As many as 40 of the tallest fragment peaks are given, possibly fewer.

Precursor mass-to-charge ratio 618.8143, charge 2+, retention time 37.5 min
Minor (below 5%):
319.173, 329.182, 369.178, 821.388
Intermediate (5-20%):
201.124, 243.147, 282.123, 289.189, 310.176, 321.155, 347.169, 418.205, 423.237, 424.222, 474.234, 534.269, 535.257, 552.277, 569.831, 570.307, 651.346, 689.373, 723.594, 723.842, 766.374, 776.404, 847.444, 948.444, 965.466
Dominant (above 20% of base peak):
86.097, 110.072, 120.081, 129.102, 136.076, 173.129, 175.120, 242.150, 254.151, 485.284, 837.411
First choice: ASLQADVQNYK (99%)
PTMs: none
Intensity explained: 60%
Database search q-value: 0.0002
Neutral mass: 1235.614 Da
Order taken from the database: A1-L3, Y10-K11
Interpreted peaks:
m/z 86.097: imm. L/I
m/z 129.102: y1-H2O
m/z 136.076: imm. Y
m/z 173.129: int. SL-CO
m/z 201.124: int. SL
m/z 242.150: int. LQ
m/z 254.151: b3-H2O
m/z 310.176: y2
m/z 329.182: int. SLQ
m/z 424.222: y3
m/z 474.234: y8-H2O++
m/z 534.269: y4-H2O
m/z 535.257: y4-NH3
m/z 552.277: y4
m/z 651.346: y5
m/z 766.374: y6
m/z 837.411: y7
m/z 948.444: y8-NH3
m/z 965.466: y8

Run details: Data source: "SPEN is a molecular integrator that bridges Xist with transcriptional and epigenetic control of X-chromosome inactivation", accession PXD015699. Species: Mus musculus. enzyme=trypsin. How were the spectra acquired? On Q Exactive HF-X, using HCD.